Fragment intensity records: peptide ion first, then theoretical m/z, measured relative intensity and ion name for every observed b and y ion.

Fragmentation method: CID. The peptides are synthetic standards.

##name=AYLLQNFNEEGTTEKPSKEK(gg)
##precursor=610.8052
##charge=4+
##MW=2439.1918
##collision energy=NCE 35
#mz,Relative,label
235.108,260,b2
259.650,30,y3²⁺
261.156,70,y1
277.496,30,y6³⁺
303.166,70,y4²⁺
348.192,509,b3
351.693,50,y5²⁺
354.193,50,y8³⁺
387.875,70,y9³⁺
390.198,80,y2
406.882,70,y10³⁺
415.740,50,y6²⁺
449.897,70,y11³⁺
461.276,440,b4
480.261,220,y7²⁺
492.911,90,y12³⁺
518.293,180,y3
530.785,410,y8²⁺
579.948,579,y14³⁺
581.309,430,y9²⁺
589.334,839,b5
617.962,90,y15³⁺
660.648,849,y16³⁺
674.341,509,y11²⁺
684.341,160,b18³⁺
698.343,340,y17³⁺
702.378,330,y5
703.377,470,b6
727.355,190,b19³⁺
736.038,999,y18³⁺
738.862,569,y12²⁺
790.392,150,y19³⁺
795.884,809,y13²⁺
830.473,110,y6
850.446,320,b7
869.918,90,b15²⁺
918.444,40,b16²⁺
926.440,90,y15²⁺
959.516,40,y7
961.960,40,b17²⁺
964.489,70,b8
990.469,20,y16²⁺
1026.008,10,b18²⁺
1047.011,10,y17²⁺
1060.563,20,y8
1093.531,50,b9
$$$$

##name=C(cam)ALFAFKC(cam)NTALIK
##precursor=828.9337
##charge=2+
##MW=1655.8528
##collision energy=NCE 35
#mz,Relative,label
260.197,85,y2
345.159,383,b3
373.281,85,y3
419.718,21,b7²⁺
444.318,64,y4
474.271,21,y8²⁺
492.228,85,b4
545.366,42,y5
547.805,21,y9²⁺
563.265,149,b5
583.324,42,y10²⁺
607.278,64,b10²⁺
642.797,85,b11²⁺
656.858,234,y11²⁺
659.409,106,y6
699.339,106,b12²⁺
710.333,213,b6
713.400,234,y12²⁺
748.918,42,y13²⁺
755.881,42,b13²⁺
819.439,999,y7
838.428,21,b7
947.534,404,y8
998.459,42,b8
1094.603,531,y9
1112.502,42,b9
1165.640,489,y10
1213.549,42,b10
1284.586,85,b11
1312.708,234,y11
1397.670,191,b12
1425.792,42,y12
1510.755,170,b13
$$$$

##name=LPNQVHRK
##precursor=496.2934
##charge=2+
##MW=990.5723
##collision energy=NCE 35
#mz,Relative,label
147.113,20,y1
211.144,40,b2
270.174,10,y4²⁺
303.214,90,y2
325.187,30,b3
391.225,250,y6²⁺
423.241,170,b7²⁺
440.273,999,y3
453.246,120,b4
539.341,170,y4
552.314,80,b5
667.400,100,y5
689.373,80,b6
781.443,90,y6
845.474,50,b7
$$$$

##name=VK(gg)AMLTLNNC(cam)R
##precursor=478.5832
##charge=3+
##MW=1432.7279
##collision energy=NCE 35
#mz,Relative,label
175.119,20,y1
225.100,10,y3²⁺
282.121,120,y4²⁺
329.191,40,b5²⁺
335.150,60,y2
338.663,240,y5²⁺
342.214,70,b2
379.715,150,b6²⁺
389.187,170,y6²⁺
413.251,340,b3
436.257,300,b7²⁺
445.729,40,y7²⁺
449.193,290,y3
493.279,70,b8²⁺
544.291,60,b4
546.768,100,y9²⁺
550.300,70,b9²⁺
563.235,999,y4
630.315,40,b10²⁺
657.375,160,b5
667.837,20,y10²⁺
676.320,110,y5
758.423,280,b6
777.367,20,y6
871.507,60,b7
$$$$

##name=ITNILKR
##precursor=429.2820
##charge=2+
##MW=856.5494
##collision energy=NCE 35
#mz,Relative,label
175.119,140,y1
215.139,210,b2
303.214,160,y2
322.216,480,y5²⁺
329.182,150,b3
372.740,979,y6²⁺
416.298,529,y3
442.266,110,b4
529.382,260,y4
555.350,60,b5
643.425,999,y5
683.445,20,b6
744.473,230,y6
$$$$

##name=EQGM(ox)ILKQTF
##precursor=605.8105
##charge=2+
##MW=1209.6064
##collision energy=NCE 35
#mz,Relative,label
258.108,20,b2
267.134,130,y2
395.193,60,y3
408.718,30,b7²⁺
448.749,50,y7²⁺
462.165,40,b4
472.747,30,b8²⁺
477.260,30,y8²⁺
523.287,999,y4
541.289,50,y9²⁺
575.249,100,b5
636.372,90,y5
688.333,120,b6
749.456,50,y6
816.428,70,b7
944.487,80,b8
953.512,60,y8
1045.535,60,b9
$$$$

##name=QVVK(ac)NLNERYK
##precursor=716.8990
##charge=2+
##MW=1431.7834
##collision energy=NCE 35
#mz,Relative,label
228.134,50,b2
310.176,200,y2
327.203,160,b3
355.185,30,y5²⁺
466.277,480,y3
484.264,20,b8²⁺
497.308,70,b4
553.801,330,y8²⁺
562.315,80,b9²⁺
595.320,240,y4
603.336,959,y9²⁺
611.351,80,b5
643.846,589,b10²⁺
652.870,270,y10²⁺
709.363,999,y5
724.435,20,b6
822.447,270,y6
838.478,30,b7
936.490,929,y7
967.521,90,b8
1106.595,719,y8
1123.622,150,b9
1205.664,539,y9
1286.685,110,b10
1304.732,100,y10
$$$$

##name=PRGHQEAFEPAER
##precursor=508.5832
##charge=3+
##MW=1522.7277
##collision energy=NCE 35
#mz,Relative,label
175.119,40,y1
224.624,20,b4²⁺
236.629,80,y4²⁺
254.161,20,b2
288.654,230,b5²⁺
304.162,20,y2
311.183,20,b3
353.175,420,b6²⁺
375.199,120,y3
388.694,739,b7²⁺
448.242,569,b4
462.228,300,b8²⁺
472.251,999,y4
474.725,30,y8²⁺
526.749,440,b9²⁺
538.754,40,y9²⁺
575.275,20,b10²⁺
576.300,50,b5
601.294,330,y5
610.794,30,b11²⁺
635.794,20,y11²⁺
675.315,70,b12²⁺
705.343,60,b6
748.362,500,y6
776.380,90,b7
819.400,260,y7
923.448,30,b8
948.442,80,y8
1052.491,30,b9
$$$$

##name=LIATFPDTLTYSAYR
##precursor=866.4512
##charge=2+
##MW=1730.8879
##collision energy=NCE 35
#mz,Relative,label
298.213,10,b3
399.260,20,b4
496.251,40,y4
546.329,80,b5
593.791,90,y10²⁺
659.315,40,y5
667.325,90,y11²⁺
717.849,10,y12²⁺
753.367,120,y13²⁺
760.362,60,y6
873.446,20,y7
974.494,30,y8
1089.521,30,y9
1186.574,999,y10
1333.642,120,y11
1434.690,60,y12
1505.727,50,y13
$$$$

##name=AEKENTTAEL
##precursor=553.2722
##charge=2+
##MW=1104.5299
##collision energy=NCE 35
#mz,Relative,label
201.087,150,b2
261.145,150,y2
329.182,50,b3
332.182,80,y3
387.685,20,b7²⁺
423.204,50,b8²⁺
433.229,150,y4
458.225,60,b4
487.725,999,b9²⁺
517.754,30,y9²⁺
534.277,130,y5
572.267,140,b5
648.320,40,y6
673.315,220,b6
774.363,230,b7
777.362,90,y7
845.400,480,b8
905.457,260,y8
974.443,270,b9
$$$$

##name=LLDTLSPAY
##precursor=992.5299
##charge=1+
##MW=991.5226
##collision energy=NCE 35
#mz,Relative,label
342.202,50,b3
350.171,220,y3
437.203,500,y4
443.250,80,b4
550.287,30,y5
556.334,140,b5
643.366,999,b6
651.335,40,y6
740.419,50,b7
766.362,60,y7
811.456,400,b8
$$$$

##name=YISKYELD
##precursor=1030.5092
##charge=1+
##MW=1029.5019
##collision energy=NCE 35
#mz,Relative,label
364.187,10,b3
492.282,50,b4
655.345,200,b5
667.330,80,y5
754.362,200,y6
784.388,380,b6
897.472,999,b7
$$$$